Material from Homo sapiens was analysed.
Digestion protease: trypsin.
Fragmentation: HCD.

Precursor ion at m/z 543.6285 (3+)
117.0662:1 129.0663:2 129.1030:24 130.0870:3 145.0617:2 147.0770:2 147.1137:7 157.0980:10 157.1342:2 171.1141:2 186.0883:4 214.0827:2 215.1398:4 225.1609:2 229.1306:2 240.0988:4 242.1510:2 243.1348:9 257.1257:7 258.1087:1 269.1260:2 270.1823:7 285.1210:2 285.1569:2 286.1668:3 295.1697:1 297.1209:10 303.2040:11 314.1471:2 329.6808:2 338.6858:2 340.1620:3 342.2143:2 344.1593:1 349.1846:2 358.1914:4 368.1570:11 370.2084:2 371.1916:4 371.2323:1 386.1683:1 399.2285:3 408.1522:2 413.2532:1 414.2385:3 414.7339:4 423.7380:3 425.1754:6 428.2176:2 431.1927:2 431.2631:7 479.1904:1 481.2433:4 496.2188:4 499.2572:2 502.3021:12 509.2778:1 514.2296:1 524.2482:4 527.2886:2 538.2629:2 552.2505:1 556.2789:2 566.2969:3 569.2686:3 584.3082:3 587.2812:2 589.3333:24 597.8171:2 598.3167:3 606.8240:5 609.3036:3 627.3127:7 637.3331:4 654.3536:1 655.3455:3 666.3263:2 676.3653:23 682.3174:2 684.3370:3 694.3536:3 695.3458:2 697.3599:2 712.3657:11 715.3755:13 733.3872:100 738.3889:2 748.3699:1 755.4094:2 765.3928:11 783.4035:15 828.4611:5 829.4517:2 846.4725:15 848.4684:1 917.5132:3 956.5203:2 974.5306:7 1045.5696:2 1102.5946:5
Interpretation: GVLQ[Deamidated]QGAGALGSSAQGVK
Estimated confidence: 85%
Lower-ranked matches: GVLQQ[Deamidated]GAGALGSSAQGVK [15%]
The fragments leave the site open.
Modifications: deamidation on Q4; Elemental formula: C68H117N21O25; Theoretical neutral mass: 1627.8529 Da; Precursor mass error: +6.6 ppm; Measured neutral mass: 1627.864 Da
Interpreted peaks, taking the likeliest candidate: 117.07 is internal-GS-CO | 129.07 is internal-GA | 129.10 is a2+ | 130.09 is y1-NH3+ | 145.06 is internal-GS | 147.11 is y1+ | 157.10 is b2+ | 171.11 is internal-LG | 186.09 is internal-QG | 215.14 is internal-LQ[Deamidated]-CO | 242.15 is internal-GAL | 243.13 is internal-LQ[Deamidated] | 257.13 is internal-QGA | 258.11 is internal-Q[Deamidated]Q | 270.18 is b3+ | 285.16 is internal-QGV | 286.17 is y6-H2O++ | 295.17 is y6++ | 303.20 is y3+ | 314.15 is internal-QGAG | 329.68 is y7-H2O++ | 338.69 is y7++ | 344.16 is internal-SAQG | 358.19 is y8-H2O++ | 371.19 is internal-LQ[Deamidated]Q | 371.23 is a4+ | 386.17 is internal-Q[Deamidated]QGA | 399.23 is b4+ | 413.25 is y4-H2O+ | 414.24 is y4-NH3+ | 414.73 is y9-H2O++ | 423.74 is y9++ | 428.22 is internal-LQ[Deamidated]QG | 431.26 is y4+ | 502.30 is y5+ | 509.28 is b5-H2O+ | 527.29 is b5+ | 566.30 is b6-H2O+ | 584.31 is b6+ | 589.33 is y6+ | 606.82 is y14-H2O++ | 637.33 is b7-H2O+ | 655.35 is b7+ | 676.37 is y7+ | 694.35 is b8-H2O+ | 695.35 is b8-NH3+ | 712.37 is b8+ | 715.38 is y8-H2O+ | 733.39 is y8+ | 755.41 is a9+ | 765.39 is b9-H2O+ | 783.40 is b9+ | 828.46 is y9-H2O+ | 829.45 is y9-NH3+ | 846.47 is y9+ | 917.51 is y10+ | 956.52 is y11-H2O+ | 974.53 is y11+ | 1045.57 is y12+ | 1102.59 is y13+